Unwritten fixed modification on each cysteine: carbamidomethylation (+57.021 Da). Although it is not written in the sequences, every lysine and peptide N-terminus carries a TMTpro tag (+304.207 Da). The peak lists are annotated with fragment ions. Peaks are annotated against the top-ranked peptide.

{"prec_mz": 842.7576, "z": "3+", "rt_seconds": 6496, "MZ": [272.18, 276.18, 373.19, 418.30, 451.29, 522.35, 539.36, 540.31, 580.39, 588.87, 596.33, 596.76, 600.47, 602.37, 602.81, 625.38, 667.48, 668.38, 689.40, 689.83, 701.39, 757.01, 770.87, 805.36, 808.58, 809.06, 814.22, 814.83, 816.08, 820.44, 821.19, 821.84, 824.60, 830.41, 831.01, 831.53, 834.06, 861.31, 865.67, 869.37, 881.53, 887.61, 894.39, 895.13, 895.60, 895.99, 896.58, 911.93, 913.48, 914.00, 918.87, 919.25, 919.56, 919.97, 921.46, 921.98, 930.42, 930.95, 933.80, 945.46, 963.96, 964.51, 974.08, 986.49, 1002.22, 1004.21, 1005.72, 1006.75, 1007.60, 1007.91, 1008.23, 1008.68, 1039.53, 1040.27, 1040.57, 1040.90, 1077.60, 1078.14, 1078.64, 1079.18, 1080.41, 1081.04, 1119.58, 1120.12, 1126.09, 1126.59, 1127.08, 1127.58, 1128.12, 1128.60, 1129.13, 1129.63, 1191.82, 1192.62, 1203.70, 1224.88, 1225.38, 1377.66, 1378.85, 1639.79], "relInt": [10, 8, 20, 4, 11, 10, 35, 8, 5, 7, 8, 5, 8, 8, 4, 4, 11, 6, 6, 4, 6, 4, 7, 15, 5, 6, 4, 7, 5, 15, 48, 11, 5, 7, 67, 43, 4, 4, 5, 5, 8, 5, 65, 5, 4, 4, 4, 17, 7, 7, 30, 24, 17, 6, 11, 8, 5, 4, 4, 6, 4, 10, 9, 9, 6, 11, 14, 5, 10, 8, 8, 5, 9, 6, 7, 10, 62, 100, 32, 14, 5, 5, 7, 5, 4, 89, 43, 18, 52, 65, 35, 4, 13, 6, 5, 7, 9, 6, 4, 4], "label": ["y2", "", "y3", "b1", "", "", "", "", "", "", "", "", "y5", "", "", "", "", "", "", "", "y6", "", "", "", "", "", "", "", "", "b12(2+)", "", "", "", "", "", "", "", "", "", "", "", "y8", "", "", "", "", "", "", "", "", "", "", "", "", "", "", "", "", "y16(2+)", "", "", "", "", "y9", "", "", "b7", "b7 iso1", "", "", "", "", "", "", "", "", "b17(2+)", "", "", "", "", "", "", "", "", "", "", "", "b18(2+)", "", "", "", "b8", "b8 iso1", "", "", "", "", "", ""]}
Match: IGGEACLWGEYVDATNLTPR (90%)
Molecular formula: C105[13C]7H173N27[15N]2O35S; Monoisotopic mass: 2525.2545 Da; Precursor mass error: -1.4 ppm; Cleavages seen: 10 of 19; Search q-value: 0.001; Precursor neutral mass: 2525.251 Da; Peptide ends: one end was not made by the enzyme; Order not shown by the fragments: G2-E4, A5-L7, G9-Y11, D13-A14, N16-L17, P19-R20

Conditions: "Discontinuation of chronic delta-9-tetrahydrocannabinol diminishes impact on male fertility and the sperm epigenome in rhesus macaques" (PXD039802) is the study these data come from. Taxonomy: Macaca mulatta. Seminal fluid proteins digested on S-Trap micro with trypsin, labelled with TMTpro 18-plex in two plexes with pooled references; 2D reversed-phase fractionation (20 fractions), 140-min LC, Orbitrap Fusion SPS-MS3. Conditions of this sample: run type: fraction series; material: seminal fluid; mixed conditions: pre-THC, moderate THC, heavy THC and post-discontinuation samples plus pooled reference. Proteolysis was carried out with trypsin. The mass spectrometer was Orbitrap Fusion. Fragments were measured at unit resolution, so match them within 0.5 m/z.